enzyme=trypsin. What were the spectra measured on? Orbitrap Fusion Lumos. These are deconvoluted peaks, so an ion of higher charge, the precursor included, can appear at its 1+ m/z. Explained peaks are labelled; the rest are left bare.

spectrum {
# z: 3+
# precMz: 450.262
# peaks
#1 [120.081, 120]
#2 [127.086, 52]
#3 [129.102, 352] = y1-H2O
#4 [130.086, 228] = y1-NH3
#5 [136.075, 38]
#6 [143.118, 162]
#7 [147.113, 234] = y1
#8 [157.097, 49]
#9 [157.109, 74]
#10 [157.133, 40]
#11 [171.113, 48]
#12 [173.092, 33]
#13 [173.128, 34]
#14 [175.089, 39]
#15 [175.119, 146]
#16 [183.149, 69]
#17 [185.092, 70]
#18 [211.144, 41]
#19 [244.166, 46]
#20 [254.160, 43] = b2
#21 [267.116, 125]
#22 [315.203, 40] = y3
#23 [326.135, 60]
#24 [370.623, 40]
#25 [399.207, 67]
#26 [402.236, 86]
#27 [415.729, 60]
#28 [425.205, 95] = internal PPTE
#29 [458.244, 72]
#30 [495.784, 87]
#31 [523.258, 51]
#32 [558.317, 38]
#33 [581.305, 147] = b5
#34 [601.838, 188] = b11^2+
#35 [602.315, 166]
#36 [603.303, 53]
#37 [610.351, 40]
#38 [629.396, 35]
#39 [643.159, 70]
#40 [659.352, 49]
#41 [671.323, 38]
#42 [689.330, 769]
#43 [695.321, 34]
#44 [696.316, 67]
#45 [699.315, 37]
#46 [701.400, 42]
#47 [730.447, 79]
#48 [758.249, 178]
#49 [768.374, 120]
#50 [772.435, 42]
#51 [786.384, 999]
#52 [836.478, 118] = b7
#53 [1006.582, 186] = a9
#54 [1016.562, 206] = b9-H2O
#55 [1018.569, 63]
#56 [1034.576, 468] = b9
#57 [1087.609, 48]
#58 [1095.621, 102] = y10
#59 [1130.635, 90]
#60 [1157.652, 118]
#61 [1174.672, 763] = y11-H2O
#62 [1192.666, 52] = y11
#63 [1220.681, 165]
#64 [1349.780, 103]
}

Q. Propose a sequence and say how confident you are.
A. RPPTEVRPTPAK
ID confidence: confident

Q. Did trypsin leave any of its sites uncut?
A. None.

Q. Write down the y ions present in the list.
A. y1, y3, y10 and y11.

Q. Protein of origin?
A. Nucleolar MIF4G domain-containing protein 1 (Nom1, Q3UFM5), residues 123 to 134.

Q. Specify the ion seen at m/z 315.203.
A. m/z 315.203 corresponds to y3, i.e. the last 3 residues (PAK), charge 1+.